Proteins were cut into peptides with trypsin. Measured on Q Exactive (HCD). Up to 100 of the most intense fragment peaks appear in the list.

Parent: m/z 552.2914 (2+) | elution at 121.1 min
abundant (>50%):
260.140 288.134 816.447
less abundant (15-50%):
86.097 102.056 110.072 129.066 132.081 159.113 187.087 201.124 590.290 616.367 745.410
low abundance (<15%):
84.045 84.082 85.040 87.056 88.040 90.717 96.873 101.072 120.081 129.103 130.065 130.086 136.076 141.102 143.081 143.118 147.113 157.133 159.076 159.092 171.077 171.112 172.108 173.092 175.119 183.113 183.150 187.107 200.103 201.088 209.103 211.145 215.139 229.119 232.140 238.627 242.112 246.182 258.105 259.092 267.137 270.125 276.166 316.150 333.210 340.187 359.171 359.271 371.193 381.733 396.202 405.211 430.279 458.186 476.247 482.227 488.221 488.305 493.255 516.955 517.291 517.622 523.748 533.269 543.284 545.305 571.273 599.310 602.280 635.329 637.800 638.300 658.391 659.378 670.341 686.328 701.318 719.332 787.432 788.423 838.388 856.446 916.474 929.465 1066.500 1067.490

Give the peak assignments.
147.113 [y1], 246.182 [y2], 488.305 [y4], 616.367 [y6], 745.410 [y7], 816.447 [y8], 288.134 [b2], 359.171 [b3], 129.103 [y1-H2O], 130.086 [y1-NH3], 493.255 [y9-NH3 2+], 270.125 [b2-H2O], 260.140 [a2], 543.284 [precursor-H2O 2+], 101.072 [int GA-CO], 129.066 [int GA], 173.092 [int AE-CO], 201.088 [int AE], 371.193 [int GAEL], 84.045 [imm. E-H2O], 84.082 [imm. K-NH3], 86.097 [imm. L/I], 102.056 [imm. E], 159.092 [imm. W]

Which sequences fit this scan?
TWAEGAELVK
Match confidence: secure